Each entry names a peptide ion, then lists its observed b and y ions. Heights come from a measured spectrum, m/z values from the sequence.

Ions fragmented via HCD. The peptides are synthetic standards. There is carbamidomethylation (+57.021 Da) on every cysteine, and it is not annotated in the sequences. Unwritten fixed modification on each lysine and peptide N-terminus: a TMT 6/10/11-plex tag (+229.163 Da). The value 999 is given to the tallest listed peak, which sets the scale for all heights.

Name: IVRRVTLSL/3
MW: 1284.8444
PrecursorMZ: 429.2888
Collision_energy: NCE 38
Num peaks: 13
132.102 999 y1
219.134 779 y2
299.716 97 b3 2+
343.254 244 b1
377.766 195 b4 2+
427.300 73 b5 2+
442.323 171 b2
472.306 97 y8 2+
477.824 268 b6 2+
534.366 171 b7 2+
577.882 73 b8 2+
598.424 49 b3
688.435 49 y6

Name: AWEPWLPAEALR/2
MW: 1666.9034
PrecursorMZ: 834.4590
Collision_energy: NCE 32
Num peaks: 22
175.119 200 y1
288.203 20 y2
301.207 410 b1
359.240 180 y3
487.287 260 b2
488.283 50 y4
526.798 20 y9 2+
559.320 10 y5
616.329 879 b3
656.373 240 y6
713.382 50 b4
769.457 70 y7
899.461 180 b5
955.536 50 y8
1012.545 410 b6
1052.589 999 y9
1180.635 20 b8
1181.631 200 y10
1309.678 70 b9
1367.711 280 y11
1380.715 50 b10
1493.799 60 b11

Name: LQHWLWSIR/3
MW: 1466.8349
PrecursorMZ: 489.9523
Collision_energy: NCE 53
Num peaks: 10
175.119 360 y1
288.203 50 y2
304.690 10 b3 2+
343.254 999 b1
375.235 90 y3
471.313 599 b2
499.272 10 y7 2+
561.314 70 y4
608.372 50 b3
674.398 40 y5

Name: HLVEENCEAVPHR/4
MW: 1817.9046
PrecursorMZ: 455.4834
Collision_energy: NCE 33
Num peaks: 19
175.119 230 y1
205.119 150 y3 2+
240.660 30 b2 2+
290.194 40 b3 2+
312.178 110 y2
354.716 110 b4 2+
367.229 220 b1
409.231 999 y3
419.237 190 b5 2+
476.258 300 b6 2+
480.313 210 b2
508.299 140 y4
556.274 160 b7 2+
579.336 170 y5
620.795 60 b8 2+
708.424 120 b4
837.467 90 b5
951.510 80 b6
982.452 10 y8